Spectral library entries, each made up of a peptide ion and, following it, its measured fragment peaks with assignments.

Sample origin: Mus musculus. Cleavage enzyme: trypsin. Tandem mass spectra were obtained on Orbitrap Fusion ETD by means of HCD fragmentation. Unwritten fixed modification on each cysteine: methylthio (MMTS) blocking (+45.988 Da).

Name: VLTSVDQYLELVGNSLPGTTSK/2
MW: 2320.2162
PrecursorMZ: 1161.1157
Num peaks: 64
173.579 83
175.118 55
185.164 45 a2
213.159 79 b2
215.138 38 internal LT
226.118 52
233.128 42
258.108 38
261.123 41
300.155 47
314.207 36 b3
335.192 64 y3
344.160 184
362.170 115
383.228 60 b4-H2O
403.182 35 internal TSVD
407.156 38 internal DQY
460.251 113
475.254 35 y5-H2O
482.297 36 b5-H2O
572.304 105 y6-H2O
575.261 44
584.237 66
590.314 999 y6
597.322 34 b6-H2O
615.333 40 b6
678.375 35
696.382 32
703.396 71 y7
714.351 64
732.359 35
759.399 114
787.386 33
790.419 68
791.436 49
795.880 77
861.436 43
874.427 42
888.451 59 b8-H2O
904.473 70 y9
906.459 58 b8
944.471 45 y10-NH3
961.495 373 y10
1019.539 33 b9
1033.506 43
1046.582 211
1060.555 153 y11
1143.584 42
1144.573 44
1148.586 64 b10
1152.556 63
1173.643 108 y12
1185.578 35
1302.689 113 y13
1365.646 81
1378.691 33
1415.773 101 y14
1494.730 39
1496.763 226
1578.833 44 y15
1590.757 533
1703.838 44
1804.908 34 y17-NH3
1821.951 38
Est. probability: 99%